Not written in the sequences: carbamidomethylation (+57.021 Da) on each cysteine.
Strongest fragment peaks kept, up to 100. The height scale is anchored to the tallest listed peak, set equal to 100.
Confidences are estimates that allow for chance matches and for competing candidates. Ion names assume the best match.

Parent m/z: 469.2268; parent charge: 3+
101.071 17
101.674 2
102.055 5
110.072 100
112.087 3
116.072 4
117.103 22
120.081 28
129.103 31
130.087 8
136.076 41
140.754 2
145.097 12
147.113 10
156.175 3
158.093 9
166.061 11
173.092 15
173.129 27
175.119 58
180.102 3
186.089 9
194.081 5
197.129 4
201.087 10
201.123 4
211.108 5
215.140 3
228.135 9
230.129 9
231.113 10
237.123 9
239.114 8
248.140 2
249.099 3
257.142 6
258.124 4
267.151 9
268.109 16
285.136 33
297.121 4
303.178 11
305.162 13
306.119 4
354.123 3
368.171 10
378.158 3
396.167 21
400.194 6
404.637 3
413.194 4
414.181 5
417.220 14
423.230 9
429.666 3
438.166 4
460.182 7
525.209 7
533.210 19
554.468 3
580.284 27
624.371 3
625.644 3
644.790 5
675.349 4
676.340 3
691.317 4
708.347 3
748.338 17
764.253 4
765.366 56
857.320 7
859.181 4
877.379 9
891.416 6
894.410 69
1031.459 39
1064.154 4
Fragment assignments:
| m/z | ion |
|---|---|
| 175.119 | y1 +R |
| 303.178 | y2 +Q |
| 417.220 | y3 +N |
| 580.284 | y4 +Y |
| 708.347 | y5 +Q |
| 765.366 | y6 +G |
| 894.410 | y7 +E |
| 1031.459 | y8 +H |
| 228.135 | b2 +VQ |
| 158.093 | y1-NH3 |
| 400.194 | y3-NH3 |
| 691.317 | y5-NH3 |
| 748.338 | y6-NH3 |
| 877.379 | y7-NH3 |
| 644.790 | y10-H2O²⁺ |
| 211.108 | b2-NH3 |
| 186.089 | internal-GQ |
| 257.142 | internal-FH-CO |
| 285.136 | internal-FH |
| 396.167 | internal-FHE-H2O |
| 413.194 | internal-QFH |
| 414.181 | internal-FHE |
| 101.071 | Q immonium |
| 102.055 | E immonium |
| 110.072 | H immonium |
| 112.087 | R-NH3 immonium |
| 120.081 | F immonium |
| 136.076 | Y immonium |
Best hit: VQFHEGQYNQR, near certain
Theoretical neutral mass: 1404.6535 Da
Mass error: +3.6 ppm
Matched intensity: 62%
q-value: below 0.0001
Order not fixed by the main ion series: V1-Q2

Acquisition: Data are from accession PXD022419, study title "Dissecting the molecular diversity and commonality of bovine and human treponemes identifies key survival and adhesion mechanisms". Conditions of this sample: material: cell pellet. The protease here was trypsin. The instrument was Q Exactive.